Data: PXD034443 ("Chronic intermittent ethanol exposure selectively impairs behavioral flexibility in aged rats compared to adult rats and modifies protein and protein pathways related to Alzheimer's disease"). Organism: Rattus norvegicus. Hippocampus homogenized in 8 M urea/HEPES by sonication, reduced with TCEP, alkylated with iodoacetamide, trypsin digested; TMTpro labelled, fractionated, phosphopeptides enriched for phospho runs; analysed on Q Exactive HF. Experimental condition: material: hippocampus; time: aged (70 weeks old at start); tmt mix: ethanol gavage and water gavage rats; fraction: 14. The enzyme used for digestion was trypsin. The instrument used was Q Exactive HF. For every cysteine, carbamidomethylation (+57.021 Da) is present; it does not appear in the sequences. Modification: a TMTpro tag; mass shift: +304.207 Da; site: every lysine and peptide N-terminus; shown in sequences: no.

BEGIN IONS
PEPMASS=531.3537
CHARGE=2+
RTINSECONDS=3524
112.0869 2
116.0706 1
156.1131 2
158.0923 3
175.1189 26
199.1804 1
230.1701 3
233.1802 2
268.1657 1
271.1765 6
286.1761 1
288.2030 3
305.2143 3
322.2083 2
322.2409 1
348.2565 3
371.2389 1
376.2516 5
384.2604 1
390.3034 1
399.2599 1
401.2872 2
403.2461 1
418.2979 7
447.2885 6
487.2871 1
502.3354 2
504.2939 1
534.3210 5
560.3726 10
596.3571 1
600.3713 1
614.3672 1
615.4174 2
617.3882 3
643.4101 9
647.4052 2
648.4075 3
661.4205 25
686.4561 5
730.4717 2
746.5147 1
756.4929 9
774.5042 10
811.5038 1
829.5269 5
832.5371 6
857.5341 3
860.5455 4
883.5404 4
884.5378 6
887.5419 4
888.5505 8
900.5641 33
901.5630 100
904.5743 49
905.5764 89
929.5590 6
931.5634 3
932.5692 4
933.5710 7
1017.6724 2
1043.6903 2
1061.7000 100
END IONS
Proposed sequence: AALTIIR
Estimated confidence: 0.50
Not ruled out: AAITILR 0.50
Peaks accounted for (top candidate): y1 175.1189, y2 288.2030, y3 401.2872, y4 502.3354, y5 615.4174, y6 686.4561, b1 376.2516, b2 447.2885, b3 560.3726, b4 661.4205, b5 774.5042, y1-17 158.0923, y2-17 271.1765, y3-17 384.2604, b4-18 643.4101, b5-18 756.4929, a1 348.2565, a5 746.5147, prec 1061.7000, int ALT-18 268.1657, int ALT 286.1761, int ALTI 399.2599, imm R-17 112.0869, cleaved tag 305.2143